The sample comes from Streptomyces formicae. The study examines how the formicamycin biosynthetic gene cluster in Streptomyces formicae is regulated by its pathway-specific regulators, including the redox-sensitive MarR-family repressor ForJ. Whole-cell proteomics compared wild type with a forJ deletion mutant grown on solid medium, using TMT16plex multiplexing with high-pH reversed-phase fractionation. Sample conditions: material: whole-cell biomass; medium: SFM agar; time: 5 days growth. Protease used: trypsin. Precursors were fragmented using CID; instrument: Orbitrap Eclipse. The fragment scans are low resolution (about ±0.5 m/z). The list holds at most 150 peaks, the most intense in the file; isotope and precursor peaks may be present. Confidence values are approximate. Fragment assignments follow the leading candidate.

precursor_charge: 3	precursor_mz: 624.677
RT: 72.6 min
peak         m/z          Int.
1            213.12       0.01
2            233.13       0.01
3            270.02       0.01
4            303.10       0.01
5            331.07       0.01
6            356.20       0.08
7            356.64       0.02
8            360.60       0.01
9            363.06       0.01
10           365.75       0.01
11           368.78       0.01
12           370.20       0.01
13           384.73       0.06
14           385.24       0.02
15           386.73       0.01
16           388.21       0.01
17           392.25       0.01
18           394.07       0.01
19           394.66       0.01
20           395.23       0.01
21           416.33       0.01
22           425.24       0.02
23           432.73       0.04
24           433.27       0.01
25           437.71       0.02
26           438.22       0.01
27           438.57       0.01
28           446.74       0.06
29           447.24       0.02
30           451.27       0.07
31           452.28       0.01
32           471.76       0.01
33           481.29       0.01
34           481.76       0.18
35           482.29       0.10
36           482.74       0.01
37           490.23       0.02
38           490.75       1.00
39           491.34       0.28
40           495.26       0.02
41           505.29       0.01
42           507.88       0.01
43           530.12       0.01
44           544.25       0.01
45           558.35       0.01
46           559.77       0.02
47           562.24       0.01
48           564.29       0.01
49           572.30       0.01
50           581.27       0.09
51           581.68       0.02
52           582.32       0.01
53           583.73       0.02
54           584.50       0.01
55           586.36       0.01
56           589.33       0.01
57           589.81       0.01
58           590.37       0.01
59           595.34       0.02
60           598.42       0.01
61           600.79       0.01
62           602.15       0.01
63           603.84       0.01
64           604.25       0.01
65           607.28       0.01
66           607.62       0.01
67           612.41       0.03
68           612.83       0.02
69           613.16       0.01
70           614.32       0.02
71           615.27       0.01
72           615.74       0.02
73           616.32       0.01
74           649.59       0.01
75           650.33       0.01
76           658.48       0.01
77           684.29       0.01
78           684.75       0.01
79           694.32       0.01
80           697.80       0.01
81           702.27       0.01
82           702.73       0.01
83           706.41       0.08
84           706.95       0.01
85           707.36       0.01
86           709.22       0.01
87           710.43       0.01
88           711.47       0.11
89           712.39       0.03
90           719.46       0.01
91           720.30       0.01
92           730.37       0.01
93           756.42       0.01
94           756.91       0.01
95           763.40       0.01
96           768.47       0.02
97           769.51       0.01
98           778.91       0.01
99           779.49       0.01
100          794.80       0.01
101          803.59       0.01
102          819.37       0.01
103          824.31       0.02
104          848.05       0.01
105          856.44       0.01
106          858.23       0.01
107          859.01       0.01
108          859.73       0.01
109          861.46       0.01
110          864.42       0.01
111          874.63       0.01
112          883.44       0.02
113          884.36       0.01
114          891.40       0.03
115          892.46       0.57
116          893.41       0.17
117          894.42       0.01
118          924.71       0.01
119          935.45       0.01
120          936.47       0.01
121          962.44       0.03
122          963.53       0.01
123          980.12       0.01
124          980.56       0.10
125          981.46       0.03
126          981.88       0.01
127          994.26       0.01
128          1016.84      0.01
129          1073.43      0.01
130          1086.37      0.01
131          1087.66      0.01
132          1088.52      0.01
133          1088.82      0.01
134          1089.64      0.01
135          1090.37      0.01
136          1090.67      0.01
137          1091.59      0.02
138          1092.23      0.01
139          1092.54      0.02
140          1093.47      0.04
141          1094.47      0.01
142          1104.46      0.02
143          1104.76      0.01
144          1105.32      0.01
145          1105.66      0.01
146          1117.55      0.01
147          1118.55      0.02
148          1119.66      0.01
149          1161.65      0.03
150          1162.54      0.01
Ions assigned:
y1+ +K(+304.21)	451.27
y3+ +PY	711.47
y3++	356.20
y4+ +G	768.47
y4++	384.73
y5+ +D	883.44
y6+ +P	980.56
y6++	490.75
y8++ +GW	612.41
b5+	706.41
b6+ +W	892.46
b6++	446.74
b7++ +P	495.26
b9+ +DG	1161.65
b9++	581.27
y6-H2O+	962.44
y6-H2O++	481.76
y1+ isotope	452.28
y3+ isotope	712.39
y4+ isotope	769.51
y5+ isotope	884.36
b6+ isotope	893.41
y6-H2O+ isotope	963.53
y6+ isotope	981.46
b9+ isotope	1162.54
Candidate sequences:
1) (+304.21)-SIGSGWPDGPYK(+304.21) (prob. 0.99)
Formula: C74[13C]14H132N16[15N]4O24 | Explained intensity: 65% | Bond coverage: 7 of 11 | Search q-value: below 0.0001 | Protein match: Erythromycin esterase (KY5_1554, A0A291Q4P6) | Species: Streptomyces formicae | Residues whose order the peaks leave open: S1-S4, P10-Y11